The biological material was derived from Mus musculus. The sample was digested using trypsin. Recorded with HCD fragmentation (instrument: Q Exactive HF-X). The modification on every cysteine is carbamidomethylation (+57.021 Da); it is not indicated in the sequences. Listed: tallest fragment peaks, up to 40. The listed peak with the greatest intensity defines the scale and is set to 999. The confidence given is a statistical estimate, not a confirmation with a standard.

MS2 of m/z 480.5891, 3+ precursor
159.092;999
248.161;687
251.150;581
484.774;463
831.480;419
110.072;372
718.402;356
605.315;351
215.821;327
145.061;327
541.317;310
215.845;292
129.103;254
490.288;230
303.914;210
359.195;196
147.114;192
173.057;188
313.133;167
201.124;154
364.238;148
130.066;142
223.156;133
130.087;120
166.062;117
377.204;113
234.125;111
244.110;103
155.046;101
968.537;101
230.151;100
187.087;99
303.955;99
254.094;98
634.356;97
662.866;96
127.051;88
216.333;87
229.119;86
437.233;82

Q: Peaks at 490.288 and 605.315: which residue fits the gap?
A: Observed difference: 115.027. Matching residue: aspartate (D). Residue mass: 115.027.

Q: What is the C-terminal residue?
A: It is lysine (K).

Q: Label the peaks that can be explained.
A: imm(H) (110.072), y1-H2O (129.103), y1-NH3 (130.087), a2 (145.061), y1 (147.114), b2-H2O (155.046), imm(W) (159.092), b2 (173.057), LD-CO internal (201.124), LH-CO internal (223.156), LD internal (229.119), y2-H2O (230.151), GW internal (244.110), y2 (248.161), LH internal (251.150), y3-H2O (359.195), LHL internal (364.238), y3 (377.204), WLH internal (437.233), y8^2 (484.774), y4 (490.288), y9^2 (541.317), y5 (605.315), y10^2 (634.356), y11^2 (662.866), y6 (718.402), y7 (831.480), y8 (968.537)

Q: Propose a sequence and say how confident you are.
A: DGWLHLLDIETK
Confidence: near certain, 99%

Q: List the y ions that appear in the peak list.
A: y1, y2, y3, y4, y5, y6, y7, y8, y9, y10 and y11.